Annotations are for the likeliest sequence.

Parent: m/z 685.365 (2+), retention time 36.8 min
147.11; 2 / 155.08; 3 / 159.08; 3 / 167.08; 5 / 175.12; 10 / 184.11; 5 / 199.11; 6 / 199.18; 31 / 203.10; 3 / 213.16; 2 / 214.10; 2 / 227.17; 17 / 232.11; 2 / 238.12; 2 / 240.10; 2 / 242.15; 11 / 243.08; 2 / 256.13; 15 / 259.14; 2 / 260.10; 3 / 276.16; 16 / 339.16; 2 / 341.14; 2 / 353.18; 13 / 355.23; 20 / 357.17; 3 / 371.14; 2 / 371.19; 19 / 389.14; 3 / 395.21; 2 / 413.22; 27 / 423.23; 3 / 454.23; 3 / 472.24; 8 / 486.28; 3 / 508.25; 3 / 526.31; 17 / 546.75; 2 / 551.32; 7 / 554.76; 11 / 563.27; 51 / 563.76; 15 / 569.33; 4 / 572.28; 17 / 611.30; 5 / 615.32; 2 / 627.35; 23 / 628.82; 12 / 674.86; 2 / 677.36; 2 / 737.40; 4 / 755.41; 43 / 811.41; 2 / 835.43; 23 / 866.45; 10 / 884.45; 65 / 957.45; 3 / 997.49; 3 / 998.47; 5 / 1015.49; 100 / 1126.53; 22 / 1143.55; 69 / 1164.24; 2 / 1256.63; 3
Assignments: 1015.49 y8, 1143.55 y9, 884.45 y7, 563.27 y9-H2O^2, 755.41 y6, 199.18 a2, 413.22 y3, 627.35 y5, 1126.53 y9-NH3, 355.23 b3, 526.31 y4, 572.28 y9^2, 227.17 b2, 276.16 y2, 563.76 y9-NH3^2, 628.82 y10^2, 242.15 internal LQ, 175.12 y1, 866.45 y7-H2O, 998.47 y8-NH3, 737.40 y6-H2O, 997.49 y8-H2O, 1256.63 y10, 260.10 internal QM, 389.14 internal QME, 508.25 y8^2, 232.11 internal QM-CO, 395.21 y3-H2O, 615.32 b5, 259.14 y2-NH3
Best hit: LLQMEQTLHTR (0.99)
Modified residues: none; Molecular formula: C58H100N18O18S; Calculated mass: 1368.7184 Da; Share of listed intensity explained: 78%; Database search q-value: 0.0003; Residues the ladder does not order: none

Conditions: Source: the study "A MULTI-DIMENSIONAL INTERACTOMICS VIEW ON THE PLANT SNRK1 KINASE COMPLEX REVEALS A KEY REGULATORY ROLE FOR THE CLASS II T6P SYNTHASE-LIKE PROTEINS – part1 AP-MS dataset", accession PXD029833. The origin of the sample is Arabidopsis thaliana. The protein sample was treated with trypsin for digestion.